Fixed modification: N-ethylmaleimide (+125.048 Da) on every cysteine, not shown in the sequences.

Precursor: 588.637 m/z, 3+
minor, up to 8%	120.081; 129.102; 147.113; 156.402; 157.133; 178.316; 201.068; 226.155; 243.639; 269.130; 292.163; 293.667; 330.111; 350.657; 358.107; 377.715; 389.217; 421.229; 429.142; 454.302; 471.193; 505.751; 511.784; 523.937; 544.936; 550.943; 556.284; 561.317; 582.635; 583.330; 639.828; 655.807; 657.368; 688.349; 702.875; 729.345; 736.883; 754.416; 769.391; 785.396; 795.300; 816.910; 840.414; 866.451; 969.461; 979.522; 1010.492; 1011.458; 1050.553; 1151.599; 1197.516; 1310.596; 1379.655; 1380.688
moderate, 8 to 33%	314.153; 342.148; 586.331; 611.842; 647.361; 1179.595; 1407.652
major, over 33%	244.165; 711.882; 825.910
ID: ICEATVRPEGEPIPK - confident, 99%
Formula: C77H126N20O25S; Calculated monoisotopic mass: 1762.8924 Da; Matched intensity: 73%; Measured neutral mass: 1762.889 Da
Assignments: [(147.113, "y1"), (244.165, "y2"), (454.302, "y4"), (511.784, "y9++"), (561.317, "y10++"), (611.842, "y11++"), (647.361, "y12++"), (711.882, "y13++"), (825.910, "y14++"), (550.943, "y14+++"), (342.148, "b2"), (471.193, "b3"), (1310.596, "b11"), (655.807, "b11++"), (1407.652, "b12"), (129.102, "y1-H2O"), (226.155, "y2-H2O"), (702.875, "y13-H2O++"), (816.910, "y14-H2O++"), (314.153, "a2"), (1379.655, "a12"), (582.635, "precursor-H2O+++"), (330.111, "CE-CO internal"), (358.107, "CE internal"), (429.142, "CEA internal")]

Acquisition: Species in the dataset: Yarrowia lipolytica and Rhodotorula toruloides. Conditions of this sample: strain: IFO0880; material: cells; method: label-free data-dependent acquisition, Orbitrap Fusion Lumos. Cleaved with trypsin. Fragmentation by HCD.